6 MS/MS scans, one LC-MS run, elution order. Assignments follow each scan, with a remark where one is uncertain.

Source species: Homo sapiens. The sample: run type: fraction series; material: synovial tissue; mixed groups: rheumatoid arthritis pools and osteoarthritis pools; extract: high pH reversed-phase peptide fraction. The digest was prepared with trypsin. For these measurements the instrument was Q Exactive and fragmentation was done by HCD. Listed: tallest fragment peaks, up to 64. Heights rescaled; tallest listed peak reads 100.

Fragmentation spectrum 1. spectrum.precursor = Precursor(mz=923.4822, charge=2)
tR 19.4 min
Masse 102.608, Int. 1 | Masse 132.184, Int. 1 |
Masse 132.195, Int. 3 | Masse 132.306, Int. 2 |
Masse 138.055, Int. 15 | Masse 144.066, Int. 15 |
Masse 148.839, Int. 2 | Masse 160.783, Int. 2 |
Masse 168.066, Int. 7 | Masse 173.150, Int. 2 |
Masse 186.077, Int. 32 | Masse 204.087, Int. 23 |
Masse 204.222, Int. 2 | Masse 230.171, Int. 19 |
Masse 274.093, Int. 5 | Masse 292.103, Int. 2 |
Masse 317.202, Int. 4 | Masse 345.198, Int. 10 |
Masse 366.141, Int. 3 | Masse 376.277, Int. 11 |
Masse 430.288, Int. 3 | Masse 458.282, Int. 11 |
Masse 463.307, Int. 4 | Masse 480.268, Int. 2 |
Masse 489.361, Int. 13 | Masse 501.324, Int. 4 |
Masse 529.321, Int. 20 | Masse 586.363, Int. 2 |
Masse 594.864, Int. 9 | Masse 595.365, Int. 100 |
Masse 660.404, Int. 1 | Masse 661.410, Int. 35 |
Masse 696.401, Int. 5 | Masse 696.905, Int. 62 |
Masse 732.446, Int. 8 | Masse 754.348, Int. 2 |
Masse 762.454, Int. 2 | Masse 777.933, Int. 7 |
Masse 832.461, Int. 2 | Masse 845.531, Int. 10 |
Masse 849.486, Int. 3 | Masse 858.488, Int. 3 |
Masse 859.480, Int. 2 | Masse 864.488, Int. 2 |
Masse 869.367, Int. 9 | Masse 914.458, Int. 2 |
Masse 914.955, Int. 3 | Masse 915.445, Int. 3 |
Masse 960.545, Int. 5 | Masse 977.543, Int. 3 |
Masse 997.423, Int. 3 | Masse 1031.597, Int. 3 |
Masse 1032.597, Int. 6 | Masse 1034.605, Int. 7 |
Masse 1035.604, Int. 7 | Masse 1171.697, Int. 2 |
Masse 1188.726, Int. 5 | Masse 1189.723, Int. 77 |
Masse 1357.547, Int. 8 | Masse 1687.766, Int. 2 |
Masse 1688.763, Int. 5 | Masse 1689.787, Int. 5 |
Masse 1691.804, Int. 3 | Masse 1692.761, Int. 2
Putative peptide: [TMT6plex]-DLAPTSK[TMT6plex], carrying O-linked sugar of composition HexNAc1Hex1NeuAc1 (+656.228 Da) at an undetermined site [90%]
Observed mass: 1844.950 Da
Explained peaks: 376.277 [y(1)]; 463.307 [y(2)]; 661.410 [y(4)]; 732.446 [y(5)]; 845.531 [y(6)]; 345.198 [b(1)]; 458.282 [b(2)]; 529.321 [b(3)]; 317.202 [a(1)]; 430.288 [a(2)]; 501.324 [a(3)]; 138.055 [HexNAc fragment]; 144.066 [HexNAc fragment]; 168.066 [HexNAc-2H2O]; 186.077 [HexNAc-H2O]; 204.087 [HexNAc]; 274.093 [NeuAc-H2O]; 292.103 [NeuAc]; 366.141 [HexHexNAc]; 595.365 [Y0++]; 696.905 [Y1++]; 1189.723 [Y0]; 230.171 [whole tag]

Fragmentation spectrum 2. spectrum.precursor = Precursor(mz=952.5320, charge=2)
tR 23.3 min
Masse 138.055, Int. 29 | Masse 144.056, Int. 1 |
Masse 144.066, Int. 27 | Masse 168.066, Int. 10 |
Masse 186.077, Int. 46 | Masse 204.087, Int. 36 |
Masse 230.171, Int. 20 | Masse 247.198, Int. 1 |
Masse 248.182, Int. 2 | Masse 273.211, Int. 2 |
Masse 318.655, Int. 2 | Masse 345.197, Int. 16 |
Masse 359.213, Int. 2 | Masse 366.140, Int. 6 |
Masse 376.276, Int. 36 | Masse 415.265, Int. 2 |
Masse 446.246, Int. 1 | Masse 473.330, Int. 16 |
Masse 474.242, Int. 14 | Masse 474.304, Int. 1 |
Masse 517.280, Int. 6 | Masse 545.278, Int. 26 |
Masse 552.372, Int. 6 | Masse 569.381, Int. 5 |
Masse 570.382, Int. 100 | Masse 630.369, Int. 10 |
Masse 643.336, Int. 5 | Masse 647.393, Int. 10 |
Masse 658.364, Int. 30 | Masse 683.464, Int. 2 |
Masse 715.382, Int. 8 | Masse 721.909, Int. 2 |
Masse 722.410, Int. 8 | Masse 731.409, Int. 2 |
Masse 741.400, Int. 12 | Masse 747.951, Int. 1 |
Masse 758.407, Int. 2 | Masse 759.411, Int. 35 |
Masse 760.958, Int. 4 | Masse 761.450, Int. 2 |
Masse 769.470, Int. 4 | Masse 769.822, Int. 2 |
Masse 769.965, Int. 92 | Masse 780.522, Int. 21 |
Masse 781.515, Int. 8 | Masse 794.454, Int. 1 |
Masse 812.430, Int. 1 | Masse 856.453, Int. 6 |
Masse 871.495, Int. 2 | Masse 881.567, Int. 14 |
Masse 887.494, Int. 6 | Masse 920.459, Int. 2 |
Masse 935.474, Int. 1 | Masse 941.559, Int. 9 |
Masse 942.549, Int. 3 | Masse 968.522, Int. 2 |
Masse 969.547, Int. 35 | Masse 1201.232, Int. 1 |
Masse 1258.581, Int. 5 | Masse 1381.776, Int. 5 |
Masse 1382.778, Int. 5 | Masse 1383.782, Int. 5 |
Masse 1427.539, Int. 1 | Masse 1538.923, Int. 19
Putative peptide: [TMT6plex]-DEAIT[Glycan:O-HexNAc1Hex1]PLPPK[TMT6plex] [90%]
Matched intensity: 83%; Bonds covered: 9 of 9; Observed mass: 1903.049 Da
Explained peaks: 376.276 [y(1)]; 473.330 [y(2)]; 570.382 [y(3)]; 683.464 [y(4)]; 780.522 [y(5)]; 881.567 [y(6)]; 345.197 [b(1)]; 474.242 [b(2)]; 545.278 [b(3)]; 658.364 [b(4)]; 759.411 [b(5)]; 969.547 [b(7)]; 552.372 [y(3)-H2O]; 741.400 [b(5)-H2O]; 446.246 [a(2)]; 517.280 [a(3)]; 630.369 [a(4)]; 138.055 [HexNAc fragment]; 144.066 [HexNAc fragment]; 168.066 [HexNAc-2H2O]; 186.077 [HexNAc-H2O]; 204.087 [HexNAc]; 366.140 [HexHexNAc]; 769.965 [Y0++]; 1538.923 [Y0]; 230.171 [whole tag]

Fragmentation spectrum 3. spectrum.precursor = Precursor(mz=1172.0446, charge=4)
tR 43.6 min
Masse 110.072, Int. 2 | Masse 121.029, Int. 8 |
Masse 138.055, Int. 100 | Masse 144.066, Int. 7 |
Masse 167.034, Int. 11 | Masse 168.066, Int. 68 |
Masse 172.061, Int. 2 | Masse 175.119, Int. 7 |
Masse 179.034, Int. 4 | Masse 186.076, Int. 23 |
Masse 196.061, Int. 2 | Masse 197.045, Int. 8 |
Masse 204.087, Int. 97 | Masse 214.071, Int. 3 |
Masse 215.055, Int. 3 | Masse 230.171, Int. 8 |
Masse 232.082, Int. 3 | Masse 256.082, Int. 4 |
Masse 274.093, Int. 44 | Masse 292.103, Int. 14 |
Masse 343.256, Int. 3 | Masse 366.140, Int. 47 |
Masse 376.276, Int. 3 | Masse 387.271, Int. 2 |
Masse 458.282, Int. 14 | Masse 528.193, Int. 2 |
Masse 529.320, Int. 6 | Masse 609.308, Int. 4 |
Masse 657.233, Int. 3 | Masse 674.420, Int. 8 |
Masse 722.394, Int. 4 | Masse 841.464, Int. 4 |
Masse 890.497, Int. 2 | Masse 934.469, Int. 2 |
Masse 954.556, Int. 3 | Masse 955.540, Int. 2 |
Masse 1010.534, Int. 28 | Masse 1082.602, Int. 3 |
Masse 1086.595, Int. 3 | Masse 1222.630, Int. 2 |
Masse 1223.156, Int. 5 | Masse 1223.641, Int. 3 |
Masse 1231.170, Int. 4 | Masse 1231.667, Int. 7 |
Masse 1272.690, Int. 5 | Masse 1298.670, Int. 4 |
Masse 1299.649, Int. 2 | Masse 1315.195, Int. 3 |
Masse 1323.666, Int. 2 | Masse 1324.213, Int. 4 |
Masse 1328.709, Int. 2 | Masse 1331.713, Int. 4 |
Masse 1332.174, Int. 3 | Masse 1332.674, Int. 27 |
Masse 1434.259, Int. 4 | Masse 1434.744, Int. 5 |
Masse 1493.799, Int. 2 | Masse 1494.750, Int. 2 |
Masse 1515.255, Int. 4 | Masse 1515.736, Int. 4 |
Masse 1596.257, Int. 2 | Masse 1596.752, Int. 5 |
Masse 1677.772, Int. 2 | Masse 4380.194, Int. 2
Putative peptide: unassigned
Observed mass: 4684.149 Da

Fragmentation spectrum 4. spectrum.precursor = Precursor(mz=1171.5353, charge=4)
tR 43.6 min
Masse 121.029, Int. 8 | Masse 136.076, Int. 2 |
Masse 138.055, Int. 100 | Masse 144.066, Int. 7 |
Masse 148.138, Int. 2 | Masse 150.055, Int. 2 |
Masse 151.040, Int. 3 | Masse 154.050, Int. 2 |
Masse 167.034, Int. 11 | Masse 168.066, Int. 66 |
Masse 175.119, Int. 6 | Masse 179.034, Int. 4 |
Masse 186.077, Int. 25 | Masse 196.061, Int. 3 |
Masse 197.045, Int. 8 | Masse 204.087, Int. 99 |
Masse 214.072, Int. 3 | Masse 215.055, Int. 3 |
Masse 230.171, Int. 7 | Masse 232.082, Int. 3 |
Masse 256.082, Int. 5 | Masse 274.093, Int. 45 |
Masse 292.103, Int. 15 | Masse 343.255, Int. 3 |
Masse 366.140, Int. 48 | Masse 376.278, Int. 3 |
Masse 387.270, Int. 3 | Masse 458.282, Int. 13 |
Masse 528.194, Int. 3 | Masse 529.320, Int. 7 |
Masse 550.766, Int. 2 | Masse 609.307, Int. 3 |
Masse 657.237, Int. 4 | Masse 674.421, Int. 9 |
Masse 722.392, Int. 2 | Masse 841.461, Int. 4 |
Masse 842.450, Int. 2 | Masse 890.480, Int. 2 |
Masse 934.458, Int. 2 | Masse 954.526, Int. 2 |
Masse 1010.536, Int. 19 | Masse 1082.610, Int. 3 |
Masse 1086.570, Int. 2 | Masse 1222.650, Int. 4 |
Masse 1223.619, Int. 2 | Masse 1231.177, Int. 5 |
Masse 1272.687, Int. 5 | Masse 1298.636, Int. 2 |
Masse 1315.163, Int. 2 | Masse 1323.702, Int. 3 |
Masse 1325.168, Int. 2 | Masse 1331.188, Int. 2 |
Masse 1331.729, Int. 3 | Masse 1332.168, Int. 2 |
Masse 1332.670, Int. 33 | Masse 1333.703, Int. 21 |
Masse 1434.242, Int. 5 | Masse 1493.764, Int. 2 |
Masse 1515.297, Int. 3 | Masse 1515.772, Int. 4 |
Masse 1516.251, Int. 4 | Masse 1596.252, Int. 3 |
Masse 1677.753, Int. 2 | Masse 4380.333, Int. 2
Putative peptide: [TMT6plex]-LDAPTNLQFVNETDSTVLVR plus an N-glycan near 2222 Da; its composition is open [90%]
Observed mass: 4682.112 Da
Explained peaks: 175.119 [y(1)]; 387.270 [y(3)]; 674.421 [y(6)]; 343.255 [b(1)]; 458.282 [b(2)]; 529.320 [b(3)]; 841.461 [b(6)]; 1082.610 [b(8)]; 138.055 [HexNAc fragment]; 144.066 [HexNAc fragment]; 168.066 [HexNAc-2H2O]; 186.077 [HexNAc-H2O]; 204.087 [HexNAc]; 274.093 [NeuAc-H2O]; 292.103 [NeuAc]; 366.140 [HexHexNAc]; 528.194 [Hex2HexNAc]; 657.237 [HexHexNAcNeuAc]; 1231.177 [Y0++]; 1434.242 [Y2++]; 230.171 [whole tag]

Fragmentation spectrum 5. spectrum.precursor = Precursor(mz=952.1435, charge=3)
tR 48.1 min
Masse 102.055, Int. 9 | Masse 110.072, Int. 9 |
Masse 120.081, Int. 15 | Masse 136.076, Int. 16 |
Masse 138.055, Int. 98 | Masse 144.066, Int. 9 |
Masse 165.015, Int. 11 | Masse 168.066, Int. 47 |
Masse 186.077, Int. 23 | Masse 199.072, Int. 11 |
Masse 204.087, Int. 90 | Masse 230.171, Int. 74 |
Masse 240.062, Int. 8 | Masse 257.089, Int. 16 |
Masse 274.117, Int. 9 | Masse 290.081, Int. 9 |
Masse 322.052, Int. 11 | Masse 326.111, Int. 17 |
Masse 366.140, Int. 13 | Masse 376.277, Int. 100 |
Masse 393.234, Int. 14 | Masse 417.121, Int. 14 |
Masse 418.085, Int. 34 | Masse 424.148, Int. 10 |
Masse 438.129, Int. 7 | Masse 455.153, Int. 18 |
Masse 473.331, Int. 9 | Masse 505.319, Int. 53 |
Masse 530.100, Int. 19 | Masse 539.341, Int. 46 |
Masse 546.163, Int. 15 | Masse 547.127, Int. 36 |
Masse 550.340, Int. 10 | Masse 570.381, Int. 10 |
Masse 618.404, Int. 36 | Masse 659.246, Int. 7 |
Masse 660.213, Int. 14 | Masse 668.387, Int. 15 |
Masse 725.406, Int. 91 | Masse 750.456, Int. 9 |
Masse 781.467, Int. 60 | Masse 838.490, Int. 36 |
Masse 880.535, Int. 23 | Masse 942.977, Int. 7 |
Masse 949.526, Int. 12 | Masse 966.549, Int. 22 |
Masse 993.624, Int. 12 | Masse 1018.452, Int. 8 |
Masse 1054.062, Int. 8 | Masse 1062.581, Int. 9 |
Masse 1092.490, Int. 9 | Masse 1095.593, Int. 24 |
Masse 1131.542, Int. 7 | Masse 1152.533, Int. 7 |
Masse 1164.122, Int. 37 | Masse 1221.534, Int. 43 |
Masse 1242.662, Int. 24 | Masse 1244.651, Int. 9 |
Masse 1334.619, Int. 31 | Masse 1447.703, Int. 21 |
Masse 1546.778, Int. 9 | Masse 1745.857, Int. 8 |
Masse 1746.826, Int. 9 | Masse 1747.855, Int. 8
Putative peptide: [TMT6plex]-DN[Glycan:HexNAc2Hex2]ATEEEILVYLEK[TMT6plex] [90%]
Matched intensity: 48%; Bonds covered: 7 of 13; Observed mass: 2853.409 Da
Explained peaks: 376.277 [y(1)]; 505.319 [y(2)]; 618.404 [y(3)]; 781.467 [y(4)]; 880.535 [y(5)]; 993.624 [y(6)]; 1018.452 [b(7)]; 1131.542 [b(8)]; 138.055 [HexNAc fragment]; 144.066 [HexNAc fragment]; 168.066 [HexNAc-2H2O]; 186.077 [HexNAc-H2O]; 204.087 [HexNAc]; 366.140 [HexHexNAc]; 1062.581 [Y0++]; 1164.122 [Y1++]; 102.055 [imm(E)]; 136.076 [imm(Y)]; 230.171 [whole tag]

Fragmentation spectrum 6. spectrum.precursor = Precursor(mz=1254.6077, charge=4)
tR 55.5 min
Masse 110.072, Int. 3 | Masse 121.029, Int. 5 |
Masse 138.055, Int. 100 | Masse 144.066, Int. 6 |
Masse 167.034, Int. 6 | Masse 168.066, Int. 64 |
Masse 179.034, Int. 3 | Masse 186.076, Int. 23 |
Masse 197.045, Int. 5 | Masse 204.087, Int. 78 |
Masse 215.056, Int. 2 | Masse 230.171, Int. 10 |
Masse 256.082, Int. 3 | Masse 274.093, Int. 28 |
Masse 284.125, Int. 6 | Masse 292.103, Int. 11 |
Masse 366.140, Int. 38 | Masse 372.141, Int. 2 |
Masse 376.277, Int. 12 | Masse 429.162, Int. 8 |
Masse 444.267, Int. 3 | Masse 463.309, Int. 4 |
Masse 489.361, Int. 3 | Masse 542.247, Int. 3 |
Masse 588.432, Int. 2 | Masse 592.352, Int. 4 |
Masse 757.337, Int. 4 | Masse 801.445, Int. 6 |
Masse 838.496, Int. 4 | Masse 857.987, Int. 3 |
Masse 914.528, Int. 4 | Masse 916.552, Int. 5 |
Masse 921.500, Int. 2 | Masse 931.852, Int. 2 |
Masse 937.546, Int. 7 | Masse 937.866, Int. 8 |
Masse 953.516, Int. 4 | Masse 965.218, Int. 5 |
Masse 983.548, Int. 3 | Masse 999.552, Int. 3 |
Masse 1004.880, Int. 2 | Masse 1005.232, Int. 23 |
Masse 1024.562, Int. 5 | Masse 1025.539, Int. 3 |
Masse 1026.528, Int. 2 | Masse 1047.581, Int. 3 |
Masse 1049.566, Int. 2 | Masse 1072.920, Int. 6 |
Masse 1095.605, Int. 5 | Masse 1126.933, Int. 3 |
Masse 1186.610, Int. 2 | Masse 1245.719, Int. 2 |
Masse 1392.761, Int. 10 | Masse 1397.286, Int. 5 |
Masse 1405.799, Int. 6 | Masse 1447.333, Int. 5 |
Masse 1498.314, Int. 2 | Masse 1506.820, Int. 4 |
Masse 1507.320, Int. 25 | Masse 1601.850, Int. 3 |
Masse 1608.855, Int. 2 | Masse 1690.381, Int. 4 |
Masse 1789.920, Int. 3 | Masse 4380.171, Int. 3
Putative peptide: [TMT6plex]-VDK[TMT6plex]DLQSLEDILHQVENK[TMT6plex] carrying about 2205 Da of N-glycan of unsettled composition [90%]
Observed mass: 5014.402 Da
Explained peaks: 376.277 [y(1)]; 983.548 [y(6)]; 444.267 [b(2)]; 916.552 [b(4)]; 801.445 [b(10)++]; 857.987 [b(11)++]; 914.528 [b(12)++]; 138.055 [HexNAc fragment]; 144.066 [HexNAc fragment]; 168.066 [HexNAc-2H2O]; 186.076 [HexNAc-H2O]; 204.087 [HexNAc]; 274.093 [NeuAc-H2O]; 292.103 [NeuAc]; 366.140 [HexHexNAc]; 1005.232 [Y1+++]; 1072.920 [Y2+++]; 1126.933 [Y3+++]; 1405.799 [Y0++]; 110.072 [imm(H)]; 230.171 [whole tag]